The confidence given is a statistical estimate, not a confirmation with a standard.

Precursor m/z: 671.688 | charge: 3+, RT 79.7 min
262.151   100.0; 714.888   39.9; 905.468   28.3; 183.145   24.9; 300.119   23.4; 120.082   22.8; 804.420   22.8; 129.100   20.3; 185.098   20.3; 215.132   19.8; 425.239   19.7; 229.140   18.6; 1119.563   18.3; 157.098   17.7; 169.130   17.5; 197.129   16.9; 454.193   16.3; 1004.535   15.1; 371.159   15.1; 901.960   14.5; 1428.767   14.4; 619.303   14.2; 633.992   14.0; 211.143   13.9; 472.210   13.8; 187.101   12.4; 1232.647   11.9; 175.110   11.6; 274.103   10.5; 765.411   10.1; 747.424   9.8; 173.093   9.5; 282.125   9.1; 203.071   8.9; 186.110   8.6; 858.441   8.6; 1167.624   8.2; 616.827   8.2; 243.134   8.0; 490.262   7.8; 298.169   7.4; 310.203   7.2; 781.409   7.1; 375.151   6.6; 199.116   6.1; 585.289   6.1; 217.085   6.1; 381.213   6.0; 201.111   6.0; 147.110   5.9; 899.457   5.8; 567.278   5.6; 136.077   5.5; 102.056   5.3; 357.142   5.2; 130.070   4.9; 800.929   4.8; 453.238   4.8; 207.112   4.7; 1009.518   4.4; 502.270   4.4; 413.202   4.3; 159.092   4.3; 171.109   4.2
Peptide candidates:
  LPSDATPVLDVTGKELDSR, 99%
Chemical formula: C86H145N23O32; Monoisotopic mass: 2012.0426 Da; Neutral mass: 2012.042 Da; Residues the ladder does not order: P7-V8, G13-K14, L16-D17, S18-R19
Assigned peaks: {"102.06": "Imm-E", "173.09": "int(AT)", "197.13": "int(PV)", "211.14": "b2", "243.13": "int(EL)", "262.15": "y2", "274.10": "int(SDA)", "300.12": "int(PSD)", "371.16": "int(PSDA)", "375.15": "int(SDAT)", "413.20": "b4", "425.24": "int(PVLD)", "453.24": "y8²⁺", "490.26": "y4", "567.28": "b6-H2O", "585.29": "b6", "616.83": "y11²⁺", "619.30": "y5", "633.99": "y18³⁺", "714.89": "y13²⁺", "765.41": "y14²⁺", "781.41": "b8", "800.93": "y15²⁺", "804.42": "y7", "858.44": "y16²⁺", "901.96": "y17²⁺", "905.47": "y8", "1004.54": "y9", "1009.52": "b10", "1119.56": "y10", "1232.65": "y11", "1428.77": "y13"}

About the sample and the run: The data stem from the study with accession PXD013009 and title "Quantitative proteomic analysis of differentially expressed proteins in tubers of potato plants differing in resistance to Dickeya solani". Organism of origin: Solanum tuberosum. Conditions of this sample: material: tuber tissue. The peptides come from proteins digested with trypsin. The instrument in this experiment was Q Exactive.